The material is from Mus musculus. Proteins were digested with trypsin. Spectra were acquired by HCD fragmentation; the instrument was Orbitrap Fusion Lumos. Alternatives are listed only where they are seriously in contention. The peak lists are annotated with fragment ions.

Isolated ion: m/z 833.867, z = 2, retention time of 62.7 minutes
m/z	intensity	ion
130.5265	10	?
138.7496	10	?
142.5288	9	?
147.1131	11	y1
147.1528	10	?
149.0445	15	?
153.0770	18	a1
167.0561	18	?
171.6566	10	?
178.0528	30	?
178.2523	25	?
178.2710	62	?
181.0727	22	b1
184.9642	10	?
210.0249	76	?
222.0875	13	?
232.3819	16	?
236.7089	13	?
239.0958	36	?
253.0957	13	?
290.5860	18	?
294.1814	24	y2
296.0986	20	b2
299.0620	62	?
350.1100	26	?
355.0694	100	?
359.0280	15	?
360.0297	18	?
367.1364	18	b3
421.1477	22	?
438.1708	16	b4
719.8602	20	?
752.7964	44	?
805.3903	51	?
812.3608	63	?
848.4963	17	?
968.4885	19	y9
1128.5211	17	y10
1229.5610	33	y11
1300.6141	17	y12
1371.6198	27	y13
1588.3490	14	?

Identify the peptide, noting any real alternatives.
(carb)-HDAATC(cam)FVDAGNAFK (90%)

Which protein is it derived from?
Alpha-soluble NSF attachment protein (Napa, Q9DB05), residues 79 to 93.

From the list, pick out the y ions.
y1, y2, y9, y10, y11, y12 and y13.